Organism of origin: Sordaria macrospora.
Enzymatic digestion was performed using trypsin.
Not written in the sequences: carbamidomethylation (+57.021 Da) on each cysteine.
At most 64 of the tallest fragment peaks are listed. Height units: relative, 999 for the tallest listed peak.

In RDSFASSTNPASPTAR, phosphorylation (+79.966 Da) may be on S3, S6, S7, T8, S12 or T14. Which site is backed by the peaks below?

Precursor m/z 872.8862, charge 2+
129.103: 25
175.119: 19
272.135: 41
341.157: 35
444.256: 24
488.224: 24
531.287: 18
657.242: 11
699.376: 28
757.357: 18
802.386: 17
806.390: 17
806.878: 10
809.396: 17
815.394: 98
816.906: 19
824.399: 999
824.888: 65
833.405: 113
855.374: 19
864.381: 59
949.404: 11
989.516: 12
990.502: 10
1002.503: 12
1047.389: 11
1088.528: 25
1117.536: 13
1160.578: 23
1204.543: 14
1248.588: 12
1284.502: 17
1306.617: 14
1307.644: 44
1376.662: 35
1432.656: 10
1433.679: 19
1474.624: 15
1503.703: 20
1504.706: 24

There is a fit between b5 at 657.242, y11 at 1088.528 and y13 at 1306.617 and S3, and none between b5 at 657.242, y11 at 1088.528 and y13 at 1306.617 and S6. The fragment evidence, b5 at 657.242, y11 at 1088.528 and y13 at 1306.617, agrees with S3 but not with S7. ion(s): b5 at 657.242, y11 at 1088.528 and y13 at 1306.617 | fits: S3 | does not fit: T8. The modification is on S3: RDS[+79.9663]FASSTNPASPTAR.

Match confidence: 98%
Matched peaks: 864.38 [precursor-NH3^2], 272.14 [b2], 341.16 [b3-H3PO4], 699.38 [y7], 1088.53 [y11], 444.26 [y4], 488.22 [b4-H3PO4], 175.12 [y1], 531.29 [y5], 1284.50 [b12-NH3], 1306.62 [y13], 657.24 [b5]